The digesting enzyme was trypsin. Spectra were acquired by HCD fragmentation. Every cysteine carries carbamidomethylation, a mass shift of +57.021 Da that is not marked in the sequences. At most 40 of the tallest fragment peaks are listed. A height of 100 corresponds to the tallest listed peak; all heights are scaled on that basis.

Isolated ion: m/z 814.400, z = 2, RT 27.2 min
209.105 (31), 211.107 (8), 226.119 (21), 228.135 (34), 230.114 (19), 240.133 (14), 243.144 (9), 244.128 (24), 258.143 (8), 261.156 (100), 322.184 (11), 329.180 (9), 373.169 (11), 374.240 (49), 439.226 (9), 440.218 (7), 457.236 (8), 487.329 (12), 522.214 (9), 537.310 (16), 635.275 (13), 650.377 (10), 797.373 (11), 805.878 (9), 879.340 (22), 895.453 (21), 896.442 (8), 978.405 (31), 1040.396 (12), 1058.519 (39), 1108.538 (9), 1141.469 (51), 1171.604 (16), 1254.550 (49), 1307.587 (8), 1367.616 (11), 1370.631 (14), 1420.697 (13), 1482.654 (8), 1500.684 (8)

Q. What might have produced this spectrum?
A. KEDFDEDVYIINK
ID confidence: 99%

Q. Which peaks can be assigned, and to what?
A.
y2	261.156
y3	374.240
y4	487.329
y5	650.377
y9	1108.538
y11	1370.631
b2	258.143
b3	373.169
b5	635.275
b7	879.340
b8	978.405
b9	1141.469
b10	1254.550
b11	1367.616
y2-H2O	243.144
y2-NH3	244.128
y12-NH3	1482.654
b2-H2O	240.133
precursor-NH3^2	805.878
int IN	228.135